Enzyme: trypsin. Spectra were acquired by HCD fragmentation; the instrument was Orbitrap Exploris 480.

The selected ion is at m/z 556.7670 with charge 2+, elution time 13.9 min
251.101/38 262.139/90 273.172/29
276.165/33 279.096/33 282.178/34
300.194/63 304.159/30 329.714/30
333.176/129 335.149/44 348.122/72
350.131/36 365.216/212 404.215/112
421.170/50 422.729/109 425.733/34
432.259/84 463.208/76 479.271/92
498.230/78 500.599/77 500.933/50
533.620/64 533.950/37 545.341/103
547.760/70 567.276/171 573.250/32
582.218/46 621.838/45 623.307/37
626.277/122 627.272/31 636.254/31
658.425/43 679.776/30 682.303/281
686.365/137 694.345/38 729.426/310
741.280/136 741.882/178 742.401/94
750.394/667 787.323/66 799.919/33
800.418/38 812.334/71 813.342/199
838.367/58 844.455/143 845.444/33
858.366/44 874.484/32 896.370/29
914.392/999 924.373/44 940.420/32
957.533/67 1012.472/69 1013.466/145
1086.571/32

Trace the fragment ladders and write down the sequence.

Precursor (2+) at m/z 556.7670: neutral mass 1111.519 Da.

y series, C-terminal end first, starting from the mass of water plus a proton (19.018):
y2 262.139: +243.121 = a gap consistent with D + K, or R + S
y3 333.176: +71.037 = A
y4 404.215: +71.039 = A
y5 567.276: +163.061 = Y
y6 682.303: +115.027 = D
y7 813.342: +131.039 = M
y8 914.392: +101.050 = T
y9 1013.466: +99.074 = V
Subtract the last y ion from the whole peptide (MH+): 99.06 = V

So far the sequence reads VVTMDYAA[gap 243.121], with masses in place of the unread parts.

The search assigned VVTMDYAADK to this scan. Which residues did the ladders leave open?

243.121 Da is DK, whose residues add up to 243.122.
Total: 1111.522 Da calculated, 1111.519 Da from the precursor.

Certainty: confident, 99%
Annotated peaks: 262.139 is y(2) +DK, 333.176 is y(3) +A, 404.215 is y(4) +A, 567.276 is y(5) +Y, 682.303 is y(6) +D, 813.342 is y(7) +M, 914.392 is y(8) +T, 1013.466 is y(9) +V, 300.194 is b(3) +VVT, 498.230 is y(9)-H2O 2+, 282.178 is b(3)-H2O, 547.760 is precursor-H2O 2+, 348.122 is TMD internal, 421.170 is DYAA internal
Likely interfering peptide: AVQERPDSELLKER (3+, m/z 557.30): 304.159 is y(2), 432.259 is y(3), 545.341 is y(4), 658.425 is y(5), 1012.472 is b(9), 1086.571 is y(9)